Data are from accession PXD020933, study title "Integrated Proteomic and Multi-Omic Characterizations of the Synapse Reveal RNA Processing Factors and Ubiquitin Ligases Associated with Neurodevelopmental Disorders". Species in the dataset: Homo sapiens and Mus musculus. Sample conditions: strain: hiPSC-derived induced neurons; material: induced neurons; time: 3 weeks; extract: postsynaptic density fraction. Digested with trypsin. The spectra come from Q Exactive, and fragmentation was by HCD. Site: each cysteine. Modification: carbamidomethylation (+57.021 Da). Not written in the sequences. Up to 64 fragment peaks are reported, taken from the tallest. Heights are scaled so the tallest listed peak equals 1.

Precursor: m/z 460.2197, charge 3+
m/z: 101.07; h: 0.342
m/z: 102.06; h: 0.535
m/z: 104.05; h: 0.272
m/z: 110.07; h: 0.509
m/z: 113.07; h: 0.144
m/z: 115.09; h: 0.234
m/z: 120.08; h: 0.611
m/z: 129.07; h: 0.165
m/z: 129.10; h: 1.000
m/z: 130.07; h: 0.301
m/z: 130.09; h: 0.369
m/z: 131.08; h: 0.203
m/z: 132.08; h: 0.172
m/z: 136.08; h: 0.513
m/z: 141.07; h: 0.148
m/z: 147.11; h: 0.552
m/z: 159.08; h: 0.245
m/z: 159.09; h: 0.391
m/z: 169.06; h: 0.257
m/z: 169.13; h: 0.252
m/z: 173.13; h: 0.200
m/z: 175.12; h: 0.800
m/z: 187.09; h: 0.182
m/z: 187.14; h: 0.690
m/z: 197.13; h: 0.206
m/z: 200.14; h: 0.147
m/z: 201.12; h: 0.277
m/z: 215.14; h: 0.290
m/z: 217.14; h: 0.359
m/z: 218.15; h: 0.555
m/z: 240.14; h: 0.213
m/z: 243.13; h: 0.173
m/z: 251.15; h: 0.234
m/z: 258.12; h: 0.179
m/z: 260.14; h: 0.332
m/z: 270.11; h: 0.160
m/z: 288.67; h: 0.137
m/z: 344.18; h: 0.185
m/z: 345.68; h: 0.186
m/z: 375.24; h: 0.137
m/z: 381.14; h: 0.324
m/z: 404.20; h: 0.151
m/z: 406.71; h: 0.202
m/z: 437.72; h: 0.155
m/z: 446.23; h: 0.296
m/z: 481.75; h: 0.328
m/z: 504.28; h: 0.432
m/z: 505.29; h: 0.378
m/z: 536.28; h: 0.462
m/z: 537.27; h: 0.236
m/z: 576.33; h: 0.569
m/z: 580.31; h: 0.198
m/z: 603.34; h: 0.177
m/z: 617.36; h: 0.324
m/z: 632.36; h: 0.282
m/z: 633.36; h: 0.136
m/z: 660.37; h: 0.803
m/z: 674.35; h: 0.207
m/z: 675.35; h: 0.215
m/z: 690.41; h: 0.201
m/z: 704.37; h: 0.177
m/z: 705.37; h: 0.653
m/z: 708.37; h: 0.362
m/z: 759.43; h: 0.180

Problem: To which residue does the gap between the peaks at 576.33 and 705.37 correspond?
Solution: Between the peaks lies a gap of 129.04, matching glutamate (E), for which the residue mass is 129.04.

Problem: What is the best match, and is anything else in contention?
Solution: EGTEAWEAAMKR
Estimated confidence: 0.99
Runners-up: none in contention

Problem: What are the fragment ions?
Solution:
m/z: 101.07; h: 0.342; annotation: unassigned
m/z: 102.06; h: 0.535; annotation: a1
m/z: 104.05; h: 0.272; annotation: M immonium
m/z: 110.07; h: 0.509; annotation: unassigned
m/z: 113.07; h: 0.144; annotation: unassigned
m/z: 115.09; h: 0.234; annotation: unassigned
m/z: 120.08; h: 0.611; annotation: unassigned
m/z: 129.07; h: 0.165; annotation: unassigned
m/z: 129.10; h: 1.000; annotation: unassigned
m/z: 130.07; h: 0.301; annotation: unassigned
m/z: 130.09; h: 0.369; annotation: unassigned
m/z: 131.08; h: 0.203; annotation: unassigned
m/z: 132.08; h: 0.172; annotation: unassigned
m/z: 136.08; h: 0.513; annotation: unassigned
m/z: 141.07; h: 0.148; annotation: unassigned
m/z: 147.11; h: 0.552; annotation: unassigned
m/z: 159.08; h: 0.245; annotation: a2
m/z: 159.09; h: 0.391; annotation: W immonium
m/z: 169.06; h: 0.257; annotation: b2-H2O
m/z: 169.13; h: 0.252; annotation: unassigned
m/z: 173.13; h: 0.200; annotation: unassigned
m/z: 175.12; h: 0.800; annotation: y1
m/z: 187.09; h: 0.182; annotation: unassigned
m/z: 187.14; h: 0.690; annotation: unassigned
m/z: 197.13; h: 0.206; annotation: unassigned
m/z: 200.14; h: 0.147; annotation: unassigned
m/z: 201.12; h: 0.277; annotation: unassigned
m/z: 215.14; h: 0.290; annotation: unassigned
m/z: 217.14; h: 0.359; annotation: unassigned
m/z: 218.15; h: 0.555; annotation: unassigned
m/z: 240.14; h: 0.213; annotation: unassigned
m/z: 243.13; h: 0.173; annotation: unassigned
m/z: 251.15; h: 0.234; annotation: unassigned
m/z: 258.12; h: 0.179; annotation: unassigned
m/z: 260.14; h: 0.332; annotation: unassigned
m/z: 270.11; h: 0.160; annotation: b3-H2O
m/z: 288.67; h: 0.137; annotation: y5++
m/z: 344.18; h: 0.185; annotation: y6-H2O++
m/z: 345.68; h: 0.186; annotation: unassigned
m/z: 375.24; h: 0.137; annotation: unassigned
m/z: 381.14; h: 0.324; annotation: unassigned
m/z: 404.20; h: 0.151; annotation: unassigned
m/z: 406.71; h: 0.202; annotation: unassigned
m/z: 437.72; h: 0.155; annotation: y7-NH3++
m/z: 446.23; h: 0.296; annotation: y7++
m/z: 481.75; h: 0.328; annotation: y8++
m/z: 504.28; h: 0.432; annotation: unassigned
m/z: 505.29; h: 0.378; annotation: y4
m/z: 536.28; h: 0.462; annotation: unassigned
m/z: 537.27; h: 0.236; annotation: y9-H2O++
m/z: 576.33; h: 0.569; annotation: y5
m/z: 580.31; h: 0.198; annotation: unassigned
m/z: 603.34; h: 0.177; annotation: unassigned
m/z: 617.36; h: 0.324; annotation: unassigned
m/z: 632.36; h: 0.282; annotation: unassigned
m/z: 633.36; h: 0.136; annotation: unassigned
m/z: 660.37; h: 0.803; annotation: unassigned
m/z: 674.35; h: 0.207; annotation: unassigned
m/z: 675.35; h: 0.215; annotation: unassigned
m/z: 690.41; h: 0.201; annotation: unassigned
m/z: 704.37; h: 0.177; annotation: unassigned
m/z: 705.37; h: 0.653; annotation: y6
m/z: 708.37; h: 0.362; annotation: unassigned
m/z: 759.43; h: 0.180; annotation: unassigned

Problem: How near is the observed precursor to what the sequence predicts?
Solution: A theoretical m/z of 460.2188 puts the error at +1.9 ppm.

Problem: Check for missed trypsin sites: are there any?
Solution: 1 found, after K11.

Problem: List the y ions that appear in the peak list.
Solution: y1, y4, y5, y6, y7 and y8.

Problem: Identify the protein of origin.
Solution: Cytoplasmic dynein 1 heavy chain 1 (DYNC1H1, Q14204, Homo sapiens), residues 541 to 552; it is shared, with other genes numbering 1.